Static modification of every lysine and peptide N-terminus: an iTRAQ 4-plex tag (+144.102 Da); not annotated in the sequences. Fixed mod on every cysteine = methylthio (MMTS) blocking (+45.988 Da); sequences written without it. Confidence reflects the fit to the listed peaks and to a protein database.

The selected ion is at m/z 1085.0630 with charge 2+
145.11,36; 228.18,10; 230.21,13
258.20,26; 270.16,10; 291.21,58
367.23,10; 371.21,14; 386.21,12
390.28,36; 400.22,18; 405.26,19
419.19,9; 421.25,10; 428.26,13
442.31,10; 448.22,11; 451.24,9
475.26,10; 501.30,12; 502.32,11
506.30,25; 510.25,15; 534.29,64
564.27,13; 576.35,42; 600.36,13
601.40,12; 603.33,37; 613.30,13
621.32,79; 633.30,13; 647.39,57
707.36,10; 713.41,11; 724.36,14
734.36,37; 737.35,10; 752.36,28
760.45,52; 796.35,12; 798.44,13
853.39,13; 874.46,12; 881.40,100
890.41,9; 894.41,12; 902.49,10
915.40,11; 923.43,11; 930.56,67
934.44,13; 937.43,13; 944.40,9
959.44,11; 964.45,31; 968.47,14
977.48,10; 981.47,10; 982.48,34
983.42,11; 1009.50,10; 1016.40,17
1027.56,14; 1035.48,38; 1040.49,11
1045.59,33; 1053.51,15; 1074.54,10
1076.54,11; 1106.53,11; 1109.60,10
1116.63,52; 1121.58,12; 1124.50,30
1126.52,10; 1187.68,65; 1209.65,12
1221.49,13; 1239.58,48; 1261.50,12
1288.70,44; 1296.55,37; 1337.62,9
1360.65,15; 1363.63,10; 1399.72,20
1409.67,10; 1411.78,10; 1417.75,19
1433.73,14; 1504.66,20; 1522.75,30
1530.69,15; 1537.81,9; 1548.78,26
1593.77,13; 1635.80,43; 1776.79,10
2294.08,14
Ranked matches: {"IFESMETAADGILAGEVK": "almost certain"}
Calculated mass: 2168.1279 Da
Precursor mass error: -7.6 ppm
Explained intensity: 60%
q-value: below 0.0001
Taxon: Acidithiobacillus ferrooxidans
Order not fixed by the main ion series: I1-F2, G11-I12, G15-E16
Assigned peaks: y1+ at 291.21; y2+ at 390.28; y4+ at 576.35; y5+ at 647.39; y6+ at 760.45; y8+ at 930.56; y9+ at 1045.59; y10+ at 1116.63; y11+ at 1187.68; y12+ at 1288.70; y13+ at 1417.75; y14+ at 1548.78; y15+ at 1635.80; b2+ at 405.26; b3+ at 534.29; b4+ at 621.32; b5+ at 752.36; b6+ at 881.40; b7+ at 982.48; b8+ at 1053.51; b10+ at 1239.58; b12+ at 1409.67; b13+ at 1522.75; b14+ at 1593.77; y3-H2O+ at 501.30; y9-H2O+ at 1027.56; y13-H2O+ at 1399.72; b4-H2O+ at 603.33; b5-H2O+ at 734.36; b7-H2O+ at 964.45; b8-H2O+ at 1035.48; b9-H2O+ at 1106.53; a3+ at 506.30; p-NH3++ at 1076.54

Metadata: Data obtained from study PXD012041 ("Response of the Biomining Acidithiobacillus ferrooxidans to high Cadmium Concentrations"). Taxon: Acidithiobacillus ferrooxidans ATCC 53993. Recorded for this sample: strain: ATCC 53993; material: cells; itraq mix: control (114), adapted to 100 mM CdSO4 (115), 60 min shock in 75 mM CdSO4 (116). Digest: trypsin. Note that the instrument was TripleTOF 5600.